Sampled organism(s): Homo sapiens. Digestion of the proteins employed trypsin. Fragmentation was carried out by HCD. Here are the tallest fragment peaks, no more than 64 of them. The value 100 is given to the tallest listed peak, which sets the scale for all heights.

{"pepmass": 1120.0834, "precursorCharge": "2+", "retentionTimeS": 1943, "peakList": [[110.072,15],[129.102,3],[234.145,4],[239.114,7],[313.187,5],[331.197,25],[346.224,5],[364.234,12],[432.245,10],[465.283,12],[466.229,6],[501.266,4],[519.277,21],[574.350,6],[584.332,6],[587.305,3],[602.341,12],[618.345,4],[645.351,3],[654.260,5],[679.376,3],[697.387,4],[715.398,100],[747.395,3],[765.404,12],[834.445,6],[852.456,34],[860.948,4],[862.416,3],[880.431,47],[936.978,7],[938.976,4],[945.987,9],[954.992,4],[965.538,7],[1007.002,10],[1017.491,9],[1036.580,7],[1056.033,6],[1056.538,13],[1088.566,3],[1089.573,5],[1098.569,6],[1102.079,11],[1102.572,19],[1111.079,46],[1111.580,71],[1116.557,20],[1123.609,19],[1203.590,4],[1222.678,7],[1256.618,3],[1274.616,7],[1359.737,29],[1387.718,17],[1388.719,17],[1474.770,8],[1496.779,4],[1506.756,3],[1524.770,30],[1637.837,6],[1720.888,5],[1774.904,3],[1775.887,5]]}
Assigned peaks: [(234.145, "y_2"), (331.197, "y_3"), (432.245, "y_4"), (519.277, "y_5"), (618.345, "y_6"), (715.398, "y_7"), (852.456, "y_8"), (965.538, "y_9"), (1036.580, "y_10"), (1123.609, "y_11"), (1222.678, "y_12"), (1359.737, "y_13"), (1474.770, "y_14"), (1637.837, "y_15"), (1007.002, "y_18++"), (364.234, "b_3"), (465.283, "b_4"), (602.341, "b_5"), (765.404, "b_6"), (880.431, "b_7"), (1017.491, "b_8"), (1116.557, "b_9"), (1203.590, "b_10"), (1274.616, "b_11"), (1387.718, "b_12"), (1524.770, "b_13"), (1720.888, "b_15"), (860.948, "b_15++"), (954.992, "b_17++"), (129.102, "y_1-H2O"), (313.187, "y_3-H2O"), (501.266, "y_5-H2O"), (697.387, "y_7-H2O"), (834.445, "y_8-H2O"), (346.224, "b_3-H2O"), (584.332, "b_5-H2O"), (747.395, "b_6-H2O"), (862.416, "b_7-H2O"), (1256.618, "b_11-H2O"), (1506.756, "b_13-H2O"), (945.987, "b_17-H2O++"), (574.350, "a_5"), (1088.566, "a_9"), (1496.779, "a_13"), (1111.079, "p-H2O++"), (1111.580, "p-NH3++"), (239.114, "HT internal"), (110.072, "Imm-H"), (1388.719, "b_12 isotope")]
Candidates, best first:
1. LLHTHYDHVSALHPVSTPSK (confidence 0.99)
Modifications: none
Chemical formula: C101H155N29O29
Precursor error: -1.0 ppm
Intensity explained: 88%
Backbone bonds with an ion: 17 of 19
Protein's organism: Homo sapiens
Order not fixed by the main ion series: S19-K20